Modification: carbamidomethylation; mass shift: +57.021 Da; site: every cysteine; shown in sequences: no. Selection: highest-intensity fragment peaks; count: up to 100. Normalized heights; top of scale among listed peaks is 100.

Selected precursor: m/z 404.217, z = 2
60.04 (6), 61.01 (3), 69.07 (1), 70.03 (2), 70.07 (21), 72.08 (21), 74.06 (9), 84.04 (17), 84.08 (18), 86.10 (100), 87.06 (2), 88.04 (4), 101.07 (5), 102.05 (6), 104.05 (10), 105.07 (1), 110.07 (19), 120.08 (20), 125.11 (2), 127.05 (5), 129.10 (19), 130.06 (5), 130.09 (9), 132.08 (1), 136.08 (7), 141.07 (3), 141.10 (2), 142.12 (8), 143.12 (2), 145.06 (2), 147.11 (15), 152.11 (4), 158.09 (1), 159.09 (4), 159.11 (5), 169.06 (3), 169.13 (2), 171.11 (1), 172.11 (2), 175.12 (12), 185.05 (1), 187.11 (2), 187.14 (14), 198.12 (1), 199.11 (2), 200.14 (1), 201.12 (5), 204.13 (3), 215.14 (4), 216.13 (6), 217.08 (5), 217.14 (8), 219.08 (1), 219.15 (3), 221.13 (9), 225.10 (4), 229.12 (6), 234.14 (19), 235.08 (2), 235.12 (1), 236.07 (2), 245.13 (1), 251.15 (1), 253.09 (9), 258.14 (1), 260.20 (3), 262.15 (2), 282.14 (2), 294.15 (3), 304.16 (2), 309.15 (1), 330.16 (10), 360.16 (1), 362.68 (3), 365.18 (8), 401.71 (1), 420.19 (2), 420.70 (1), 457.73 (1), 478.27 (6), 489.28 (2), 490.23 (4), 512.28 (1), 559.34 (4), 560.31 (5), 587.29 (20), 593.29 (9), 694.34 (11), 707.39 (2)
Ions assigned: y1 +K = 147.11; y2 +S = 234.14; y3 +M = 365.18; y4 +L = 478.27; y5 +D = 593.29; y6 +T = 694.34; b2 +LT = 215.14; b3 +D = 330.16; y1-H2O = 129.10; y1-NH3 = 130.09; y2-H2O = 216.13; a2 = 187.14; internal DLM = 360.16; imm S = 60.04; imm T = 74.06; imm K-NH3 = 84.08; imm L/I = 86.10; imm D = 88.04; imm M = 104.05
Proposed peptide: LTDLMSK - confident
Mods: none
Molecular formula: C34H62N8O12S
Theoretical neutral mass: 806.4208 Da
Intensity explained: 46%
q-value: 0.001
Source protein: sphinganine-1-phosphate aldolase (MEDL_7266, A0A8S3QE47)
Location: 149-155
Taxon: Mytilus edulis
Precursor neutral mass: 806.419 Da

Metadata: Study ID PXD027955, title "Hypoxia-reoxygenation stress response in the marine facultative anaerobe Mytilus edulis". Organism of origin: Mytilus edulis. Sample conditions: material: digestive gland mitochondria; extract: phosphoprotein enrichment; treatment: normoxic control. Protease used: trypsin. What were the spectra measured on? Q Exactive.